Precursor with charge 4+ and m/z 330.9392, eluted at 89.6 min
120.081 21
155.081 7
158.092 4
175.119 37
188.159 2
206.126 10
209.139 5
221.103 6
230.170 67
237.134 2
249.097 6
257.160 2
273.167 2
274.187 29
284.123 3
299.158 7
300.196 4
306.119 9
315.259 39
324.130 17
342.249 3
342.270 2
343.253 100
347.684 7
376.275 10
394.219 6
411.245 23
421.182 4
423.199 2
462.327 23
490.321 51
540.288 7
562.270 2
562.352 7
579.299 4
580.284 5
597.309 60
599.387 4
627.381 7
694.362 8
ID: (+229.16)-LFHPGEHVR [99%]
Modifications: a TMT 6/10/11-plex tag on the N-terminus
Share of listed intensity explained: 93%
Bond coverage: 8 of 8
Species: Homo sapiens
Order not fixed by the main ion series: none
Ions assigned: [(175.119, "y1+"), (274.187, "y2+"), (411.245, "y3+"), (206.126, "y3++"), (540.288, "y4+"), (597.309, "y5+"), (299.158, "y5++"), (694.362, "y6+"), (347.684, "y6++"), (343.253, "b1+"), (490.321, "b2+"), (627.381, "b3+"), (158.092, "y1-NH3+"), (257.160, "y2-NH3+"), (394.219, "y3-NH3+"), (579.299, "y5-H2O+"), (580.284, "y5-NH3+"), (315.259, "a1+"), (462.327, "a2+"), (599.387, "a3+"), (155.081, "int. PG"), (209.139, "int. HV-CO"), (237.134, "int. HV"), (284.123, "int. PGE"), (306.119, "int. GEH-H2O"), (324.130, "int. GEH"), (421.182, "int. HPGE"), (423.199, "int. GEHV"), (120.081, "imm(F)"), (230.170, "whole tag")]

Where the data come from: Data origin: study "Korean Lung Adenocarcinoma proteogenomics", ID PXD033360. Biological source: Homo sapiens. Sample details: material: lung tissue; clinical group: never-smoker lung adenocarcinoma without EGFR or ALK alteration; extract: tryptic peptides, high-pH reversed-phase fraction, global proteome; fraction: 10. Proteins were digested with trypsin. Note that the data were acquired on Q Exactive with HCD fragmentation.